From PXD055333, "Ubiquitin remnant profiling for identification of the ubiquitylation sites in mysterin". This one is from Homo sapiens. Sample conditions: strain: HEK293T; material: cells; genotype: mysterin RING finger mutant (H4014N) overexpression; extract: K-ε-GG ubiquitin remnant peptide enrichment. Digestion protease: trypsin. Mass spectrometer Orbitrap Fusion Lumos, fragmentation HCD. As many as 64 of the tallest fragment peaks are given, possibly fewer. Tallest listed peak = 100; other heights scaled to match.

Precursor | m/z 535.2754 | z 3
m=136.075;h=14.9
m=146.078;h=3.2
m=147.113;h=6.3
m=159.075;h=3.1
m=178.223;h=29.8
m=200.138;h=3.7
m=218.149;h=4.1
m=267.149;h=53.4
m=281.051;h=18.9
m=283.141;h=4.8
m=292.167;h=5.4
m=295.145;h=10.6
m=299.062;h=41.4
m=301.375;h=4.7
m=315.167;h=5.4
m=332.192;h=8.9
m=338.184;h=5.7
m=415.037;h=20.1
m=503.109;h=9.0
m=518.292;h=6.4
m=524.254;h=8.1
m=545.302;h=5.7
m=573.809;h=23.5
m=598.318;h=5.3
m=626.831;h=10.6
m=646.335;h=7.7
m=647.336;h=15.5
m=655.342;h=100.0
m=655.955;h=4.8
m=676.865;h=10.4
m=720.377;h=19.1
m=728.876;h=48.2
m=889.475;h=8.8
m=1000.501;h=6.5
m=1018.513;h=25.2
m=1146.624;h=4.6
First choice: FFYKEK(+114.04)ESVNAK
Match probability: 99%
Other candidates: n/a
Modifications: a diglycine remnant of ubiquitin on K6
Elemental formula: C74H110N18O22
Matched intensity: 64%
Bonds covered: 10 of 11
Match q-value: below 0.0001
Organism: Homo sapiens
Precursor neutral mass: 1602.804 Da
Stretches of unproven order: S8-V9
Ion assignments:
- y1, 147.11
- y2, 218.15
- y3, 332.19
- y5, 518.29
- y6, 647.34
- y7, 889.48
- y8, 1018.51
- y9, 1146.62
- y9^2, 573.81
- y10^2, 655.34
- y11^2, 728.88
- b2, 295.15
- y2-H2O, 200.14
- y3-NH3, 315.17
- y8-H2O, 1000.50
- y10-H2O^2, 646.34
- a2, 267.15
- internal YK, 292.17
- Imm-Y, 136.08